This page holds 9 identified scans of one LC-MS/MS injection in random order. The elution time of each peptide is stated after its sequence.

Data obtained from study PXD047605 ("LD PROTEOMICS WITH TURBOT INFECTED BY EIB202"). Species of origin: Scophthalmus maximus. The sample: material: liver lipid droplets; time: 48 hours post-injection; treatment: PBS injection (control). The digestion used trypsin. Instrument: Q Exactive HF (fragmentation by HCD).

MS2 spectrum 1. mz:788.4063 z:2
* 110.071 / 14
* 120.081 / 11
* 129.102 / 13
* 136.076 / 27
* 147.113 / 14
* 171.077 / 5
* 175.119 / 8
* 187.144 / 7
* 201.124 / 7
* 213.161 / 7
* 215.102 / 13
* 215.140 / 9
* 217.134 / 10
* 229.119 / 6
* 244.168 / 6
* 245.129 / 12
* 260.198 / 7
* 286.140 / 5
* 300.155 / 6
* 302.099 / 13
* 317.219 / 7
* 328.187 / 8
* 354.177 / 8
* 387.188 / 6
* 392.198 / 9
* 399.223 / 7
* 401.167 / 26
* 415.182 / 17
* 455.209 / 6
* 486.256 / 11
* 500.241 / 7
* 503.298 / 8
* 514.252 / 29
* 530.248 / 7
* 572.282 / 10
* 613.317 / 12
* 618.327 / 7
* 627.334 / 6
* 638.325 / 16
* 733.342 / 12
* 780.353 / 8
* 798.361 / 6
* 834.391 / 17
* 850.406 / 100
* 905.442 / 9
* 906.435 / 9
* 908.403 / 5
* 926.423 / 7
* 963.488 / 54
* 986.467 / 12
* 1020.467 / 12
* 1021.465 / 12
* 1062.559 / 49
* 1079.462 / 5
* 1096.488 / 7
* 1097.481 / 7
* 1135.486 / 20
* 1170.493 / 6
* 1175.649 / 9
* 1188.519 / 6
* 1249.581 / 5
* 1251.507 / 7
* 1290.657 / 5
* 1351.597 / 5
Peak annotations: imm. F (120.081), y1 (175.119), int. DI-CO (201.124), int. IV (213.161), b2 (215.102), int. DI (229.119), b3 (286.140), int. ADI (300.155), int. N(deam)AD (302.099), int. DIV (328.187), int. ADIV (399.223), b4 (401.167), int. N(deam)ADI (415.182), a5 (486.256), b5 (514.252), b6 (613.317), y5 (638.325), y7 (850.406), y8 (963.488), y9 (1062.559), y10 (1175.649), y11 (1290.657)
Top candidate: VN(deam)ADIVLPDSQTFR
Estimated confidence: 0.98
Close rivals: nothing close
RT (min): 49.5

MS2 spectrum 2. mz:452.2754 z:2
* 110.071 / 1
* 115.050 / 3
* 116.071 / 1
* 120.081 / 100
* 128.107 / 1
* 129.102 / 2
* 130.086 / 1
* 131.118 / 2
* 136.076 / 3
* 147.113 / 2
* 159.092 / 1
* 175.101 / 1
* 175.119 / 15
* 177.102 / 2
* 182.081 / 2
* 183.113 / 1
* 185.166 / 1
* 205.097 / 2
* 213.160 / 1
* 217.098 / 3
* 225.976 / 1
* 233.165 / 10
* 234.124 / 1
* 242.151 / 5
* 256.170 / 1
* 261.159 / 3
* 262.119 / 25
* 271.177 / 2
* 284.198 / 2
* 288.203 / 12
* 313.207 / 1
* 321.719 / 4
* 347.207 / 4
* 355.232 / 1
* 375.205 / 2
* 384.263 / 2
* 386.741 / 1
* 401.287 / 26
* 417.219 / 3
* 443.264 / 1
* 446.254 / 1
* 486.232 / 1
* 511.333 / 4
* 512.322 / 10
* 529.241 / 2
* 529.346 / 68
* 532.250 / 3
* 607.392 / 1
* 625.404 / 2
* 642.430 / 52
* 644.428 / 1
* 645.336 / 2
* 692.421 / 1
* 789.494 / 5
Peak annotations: b1 (115.050), imm. F (120.081), y1 (175.119), int. FL-CO (233.165), a2 (234.124), int. LQ (242.151), int. FL (261.159), b2 (262.119), y2-NH3 (271.177), y2 (288.203), y5-NH3 2+ (313.207), y5 2+ (321.719), a3 (347.207), int. LQL (355.232), b3 (375.205), y3-NH3 (384.263), y6-NH3 2+ (386.741), y3 (401.287), prec-H2O 2+ (443.264), b4-NH3 (486.232), y4-H2O (511.333), y4-NH3 (512.322), y4 (529.346), y5-NH3 (625.404), y5 (642.430), y6 (789.494)
Top candidate: (cam)-GFLQLLR
Estimated confidence: 0.85
Close rivals: nothing close
RT (min): 56.4

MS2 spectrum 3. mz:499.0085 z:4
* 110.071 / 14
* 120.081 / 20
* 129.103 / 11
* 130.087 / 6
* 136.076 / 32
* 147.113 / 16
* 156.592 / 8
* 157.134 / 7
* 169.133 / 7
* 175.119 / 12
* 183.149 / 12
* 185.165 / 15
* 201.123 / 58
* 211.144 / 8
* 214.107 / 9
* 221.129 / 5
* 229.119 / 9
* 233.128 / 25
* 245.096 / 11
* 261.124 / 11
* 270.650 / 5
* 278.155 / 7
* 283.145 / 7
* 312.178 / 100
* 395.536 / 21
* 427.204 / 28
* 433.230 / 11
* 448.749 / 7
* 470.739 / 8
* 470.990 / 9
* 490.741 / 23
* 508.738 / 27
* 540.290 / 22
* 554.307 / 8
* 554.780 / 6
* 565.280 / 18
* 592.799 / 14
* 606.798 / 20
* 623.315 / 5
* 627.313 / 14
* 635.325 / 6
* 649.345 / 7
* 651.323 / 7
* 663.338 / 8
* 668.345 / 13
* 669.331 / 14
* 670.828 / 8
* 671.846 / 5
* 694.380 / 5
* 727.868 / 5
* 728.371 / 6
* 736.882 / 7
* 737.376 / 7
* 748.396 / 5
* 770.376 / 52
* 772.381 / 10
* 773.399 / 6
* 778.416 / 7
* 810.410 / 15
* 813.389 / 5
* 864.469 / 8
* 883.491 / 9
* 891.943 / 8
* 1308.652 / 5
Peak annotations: imm. H (110.071), imm. F (120.081), imm. Y (136.076), y2 2+ (156.592), y1 (175.119), a2 (183.149), int. LN(deam)-CO (201.123), b2 (211.144), y3 2+ (214.107), int. LN(deam) (229.119), int. PY-CO (233.128), int. PM(ox) (245.096), int. PY (261.124), y4 2+ (270.650), y2 (312.178), y3 (427.204), y15 4+ (470.739), y15 4+ 13C (470.990), y4 (540.290), y9 2+ (554.780), b9 2+ (565.280), y10 2+ (623.315), y15 3+ (627.313), b5 (635.325), y5-NH3 (651.323), b11 2+ (663.338), y5 (668.345), y12-NH3 2+ (728.371), y12 2+ (736.882), b6 (748.396), int. PYFNIH (772.381), y13 2+ (810.410), y7 (864.469), y14 2+ (891.943), b11-NH3 (1308.652)
Top candidate: IPYFNIHPM(ox)PVQLN(deam)HR
Estimated confidence: 0.98
Close rivals: nothing close
RT (min): 45.4

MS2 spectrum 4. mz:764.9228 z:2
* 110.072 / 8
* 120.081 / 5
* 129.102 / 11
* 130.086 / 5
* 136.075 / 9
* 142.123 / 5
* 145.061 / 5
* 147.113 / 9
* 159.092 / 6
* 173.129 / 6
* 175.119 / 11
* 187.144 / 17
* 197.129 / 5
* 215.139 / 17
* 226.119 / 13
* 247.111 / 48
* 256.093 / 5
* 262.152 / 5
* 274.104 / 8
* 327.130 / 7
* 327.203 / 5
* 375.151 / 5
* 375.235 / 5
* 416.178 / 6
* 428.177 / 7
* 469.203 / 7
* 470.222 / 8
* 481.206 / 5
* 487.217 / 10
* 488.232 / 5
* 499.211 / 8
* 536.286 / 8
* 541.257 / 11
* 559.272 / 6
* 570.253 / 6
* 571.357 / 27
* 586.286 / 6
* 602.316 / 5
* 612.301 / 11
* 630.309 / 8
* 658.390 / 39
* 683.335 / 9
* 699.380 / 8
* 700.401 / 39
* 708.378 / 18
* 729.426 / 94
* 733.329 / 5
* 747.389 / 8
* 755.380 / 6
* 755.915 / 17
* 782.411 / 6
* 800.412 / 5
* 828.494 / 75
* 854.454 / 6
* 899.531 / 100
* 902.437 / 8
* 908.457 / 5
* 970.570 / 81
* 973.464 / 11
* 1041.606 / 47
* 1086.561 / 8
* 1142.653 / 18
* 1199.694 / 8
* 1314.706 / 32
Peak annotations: y1 (175.119), a2 (187.144), b2-H2O (197.129), b2 (215.139), int. TN(deam)G-H2O (256.093), y2 (262.152), int. TN(deam)G (274.104), int. TN(deam)GT (375.151), y3 (375.235), b5-H2O (470.222), b5 (488.232), b6-H2O (541.257), b6 (559.272), y5 (571.357), a7 (602.316), b7-H2O (612.301), b7 (630.309), y6 (658.390), b8-H2O (683.335), y15-H2O 2+ (699.380), y15 2+ (708.378), y7 (729.426), prec-H2O 2+ (755.915), b9-H2O (782.411), b9 (800.412), y8 (828.494), y9 (899.531), y10 (970.570), y11 (1041.606), y12 (1142.653), y14 (1314.706)
Top candidate: LTN(deam)GTAAAVASPVLSR
Estimated confidence: 0.99
Close rivals: nothing close
RT (min): 35.2

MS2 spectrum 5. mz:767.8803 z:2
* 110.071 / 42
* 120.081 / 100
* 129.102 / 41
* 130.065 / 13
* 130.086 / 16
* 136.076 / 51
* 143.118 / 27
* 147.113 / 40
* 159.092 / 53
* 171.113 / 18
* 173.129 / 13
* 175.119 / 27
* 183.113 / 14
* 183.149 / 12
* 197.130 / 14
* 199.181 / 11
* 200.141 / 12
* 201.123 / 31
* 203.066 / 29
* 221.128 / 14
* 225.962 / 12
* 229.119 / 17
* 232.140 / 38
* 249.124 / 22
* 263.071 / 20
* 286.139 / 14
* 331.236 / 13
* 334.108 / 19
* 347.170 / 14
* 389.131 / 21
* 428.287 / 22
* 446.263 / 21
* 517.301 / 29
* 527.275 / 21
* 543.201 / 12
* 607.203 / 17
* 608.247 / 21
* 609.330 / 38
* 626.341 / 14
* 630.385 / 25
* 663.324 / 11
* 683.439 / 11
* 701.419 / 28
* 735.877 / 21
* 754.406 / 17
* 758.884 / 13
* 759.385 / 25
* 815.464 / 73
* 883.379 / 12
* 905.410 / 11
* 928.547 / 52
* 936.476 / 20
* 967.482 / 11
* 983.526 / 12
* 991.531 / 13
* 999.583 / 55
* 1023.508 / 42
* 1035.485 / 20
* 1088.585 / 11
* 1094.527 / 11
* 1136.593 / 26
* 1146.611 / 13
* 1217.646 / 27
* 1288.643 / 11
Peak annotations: y1-H2O (129.102), y1-NH3 (130.086), y1 (147.113), b2 (203.066), y3 (331.236), int. ADM(ox) (334.108), b4 (389.131), y4 (446.263), y5 (517.301), b6-CH4SO (543.201), b6 (607.203), y6 (630.385), y7 (701.419), prec-CH4SO 2+ (735.877), y8 (815.464), y9 (928.547), y10 (999.583), y11 (1146.611)
Top candidate: SN(deam)ADM(ox)ALNALADALK
Estimated confidence: 0.90
Close rivals: nothing close
RT (min): 65.4

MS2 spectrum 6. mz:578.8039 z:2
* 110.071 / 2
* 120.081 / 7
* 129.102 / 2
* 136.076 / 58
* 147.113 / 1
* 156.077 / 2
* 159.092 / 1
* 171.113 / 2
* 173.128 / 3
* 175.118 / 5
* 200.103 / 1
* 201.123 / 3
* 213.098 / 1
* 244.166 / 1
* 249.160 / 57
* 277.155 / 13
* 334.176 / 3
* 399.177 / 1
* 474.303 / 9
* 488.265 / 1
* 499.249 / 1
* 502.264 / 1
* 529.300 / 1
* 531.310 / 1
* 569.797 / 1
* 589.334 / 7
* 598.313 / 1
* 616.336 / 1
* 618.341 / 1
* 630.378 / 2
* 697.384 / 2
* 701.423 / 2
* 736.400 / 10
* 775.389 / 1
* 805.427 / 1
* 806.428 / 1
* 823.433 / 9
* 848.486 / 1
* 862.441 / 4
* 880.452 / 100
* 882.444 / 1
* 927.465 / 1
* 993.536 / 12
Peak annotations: imm. F (120.081), imm. Y (136.076), int. LG (171.113), int. SI-CO (173.128), y1 (175.118), int. SI (201.123), a2 (249.160), b2 (277.155), b3 (334.176), y4 (474.303), y9-H2O 2+ (488.265), prec-H2O 2+ (569.797), y5 (589.334), y6 (736.400), y7-H2O (805.427), y7 (823.433), y8-H2O (862.441), y8 (880.452), y9 (993.536)
Top candidate: YLGSFDSIVR
Estimated confidence: 0.99
Close rivals: nothing close
RT (min): 44.6

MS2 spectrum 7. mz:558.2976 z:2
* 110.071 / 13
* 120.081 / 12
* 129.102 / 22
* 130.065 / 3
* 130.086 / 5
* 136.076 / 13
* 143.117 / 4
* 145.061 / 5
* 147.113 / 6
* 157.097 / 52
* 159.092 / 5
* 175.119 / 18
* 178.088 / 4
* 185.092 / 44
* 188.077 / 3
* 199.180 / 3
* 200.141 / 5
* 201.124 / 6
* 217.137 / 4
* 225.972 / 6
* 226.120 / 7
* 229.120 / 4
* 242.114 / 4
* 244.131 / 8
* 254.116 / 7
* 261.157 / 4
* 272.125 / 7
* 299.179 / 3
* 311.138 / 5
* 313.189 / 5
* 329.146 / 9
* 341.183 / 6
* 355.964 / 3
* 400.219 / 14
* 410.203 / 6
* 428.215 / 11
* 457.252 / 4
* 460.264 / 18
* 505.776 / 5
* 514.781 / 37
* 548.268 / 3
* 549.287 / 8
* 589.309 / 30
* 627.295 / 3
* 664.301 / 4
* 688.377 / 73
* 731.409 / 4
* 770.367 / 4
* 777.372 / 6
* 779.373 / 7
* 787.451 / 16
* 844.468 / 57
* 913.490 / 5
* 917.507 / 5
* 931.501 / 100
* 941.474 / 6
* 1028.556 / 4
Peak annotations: int. SG (145.061), a2 (157.097), imm. W (159.092), y1 (175.119), b2 (185.092), int. VE-CO (201.124), int. VE (229.120), int. PSG (242.114), a3 (244.131), b3-H2O (254.116), b3 (272.125), b4-H2O (311.138), b4 (329.146), int. PSGV (341.183), a5 (400.219), b5-H2O (410.203), b5 (428.215), y8-H2O 2+ (457.252), y3 (460.264), y9-H2O 2+ (505.776), y9 2+ (514.781), prec-H2O 2+ (549.287), y4 (589.309), y5 (688.377), y6 (787.451), y7 (844.468), y8-H2O (913.490), y8 (931.501), b9 (941.474), y9 (1028.556)
Top candidate: SPSGVVEWVR
Estimated confidence: 0.99
Close rivals: nothing close
RT (min): 32.9

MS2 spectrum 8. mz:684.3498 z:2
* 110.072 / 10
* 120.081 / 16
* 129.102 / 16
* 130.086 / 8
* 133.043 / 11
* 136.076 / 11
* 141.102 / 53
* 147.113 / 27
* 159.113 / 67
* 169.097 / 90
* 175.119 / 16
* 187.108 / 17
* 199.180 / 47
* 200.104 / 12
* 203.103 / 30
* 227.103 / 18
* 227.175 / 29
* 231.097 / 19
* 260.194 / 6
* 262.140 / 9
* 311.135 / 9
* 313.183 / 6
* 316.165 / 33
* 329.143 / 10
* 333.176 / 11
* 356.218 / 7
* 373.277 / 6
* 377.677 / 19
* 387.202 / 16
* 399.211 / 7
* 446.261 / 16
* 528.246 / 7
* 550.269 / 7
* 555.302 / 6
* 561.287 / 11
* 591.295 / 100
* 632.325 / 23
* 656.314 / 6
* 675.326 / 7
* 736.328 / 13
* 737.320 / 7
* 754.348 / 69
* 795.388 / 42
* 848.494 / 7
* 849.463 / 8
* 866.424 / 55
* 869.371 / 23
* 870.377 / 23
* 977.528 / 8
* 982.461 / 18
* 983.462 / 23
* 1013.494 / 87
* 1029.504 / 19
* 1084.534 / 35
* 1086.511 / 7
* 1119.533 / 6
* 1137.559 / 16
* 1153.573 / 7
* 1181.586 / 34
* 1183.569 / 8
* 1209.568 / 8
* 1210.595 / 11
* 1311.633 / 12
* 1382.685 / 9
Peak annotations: imm. F (120.081), y1-H2O (129.102), y1-NH3 (130.086), imm. Y (136.076), y1 (147.113), a2 (159.113), b2-H2O (169.097), b2 (187.108), y2 (262.140), int. PAF (316.165), y3 (333.176), int. PAFA (387.202), y4 (446.261), int. PAFAY (550.269), y5 (561.287), y11 2+ (591.295), y6 (632.325), y7 (795.388), y8 (866.424), y9 (1013.494), y10 (1084.534), y11 (1181.586)
Top candidate: SVPAFAYADIADK
Estimated confidence: 0.99
Close rivals: nothing close
RT (min): 45.9

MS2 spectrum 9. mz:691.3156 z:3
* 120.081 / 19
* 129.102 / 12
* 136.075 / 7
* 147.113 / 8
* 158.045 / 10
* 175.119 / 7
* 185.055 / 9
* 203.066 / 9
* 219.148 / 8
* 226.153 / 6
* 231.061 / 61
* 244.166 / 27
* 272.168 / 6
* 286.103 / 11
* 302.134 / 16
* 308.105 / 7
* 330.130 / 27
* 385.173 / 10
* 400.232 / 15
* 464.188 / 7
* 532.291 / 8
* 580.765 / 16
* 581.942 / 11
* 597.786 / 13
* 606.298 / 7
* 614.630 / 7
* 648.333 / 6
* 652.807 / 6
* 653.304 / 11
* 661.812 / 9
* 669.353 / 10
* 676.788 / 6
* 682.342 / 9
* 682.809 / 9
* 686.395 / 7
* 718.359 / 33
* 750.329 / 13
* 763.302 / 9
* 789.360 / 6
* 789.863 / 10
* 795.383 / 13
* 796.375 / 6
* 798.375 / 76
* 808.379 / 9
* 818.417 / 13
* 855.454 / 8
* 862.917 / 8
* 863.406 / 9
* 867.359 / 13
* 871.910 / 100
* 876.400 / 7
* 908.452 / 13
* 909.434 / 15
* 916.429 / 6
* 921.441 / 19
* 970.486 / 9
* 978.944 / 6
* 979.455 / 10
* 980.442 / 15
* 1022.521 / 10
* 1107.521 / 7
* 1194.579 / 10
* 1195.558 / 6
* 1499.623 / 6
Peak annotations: imm. F (120.081), y1-H2O (129.102), y1 (147.113), a2 (203.066), y2-H2O (226.153), b2 (231.061), y2 (244.166), a3 (302.134), int. FC(cam) (308.105), b3 (330.130), y4 (532.291), y10 2+ (597.786), y15 3+ (614.630), y11-H2O 2+ (652.807), y11-NH3 2+ (653.304), y11 2+ (661.812), y5 (669.353), y12 2+ (718.359), y13-H2O 2+ (789.360), y13-NH3 2+ (789.863), y13 2+ (798.375), y7 (855.454), y14-H2O 2+ (862.917), y14-NH3 2+ (863.406), y14 2+ (871.910), y15 2+ (921.441), y8 (970.486), y16 2+ (978.944), y16 2+ 13C (979.455), y9 (1107.521), y10 (1194.579)
Top candidate: N(deam)DVFC(cam)LQSHDSVHC(cam)KPK
Estimated confidence: 0.95
Close rivals: nothing close
RT (min): 15.7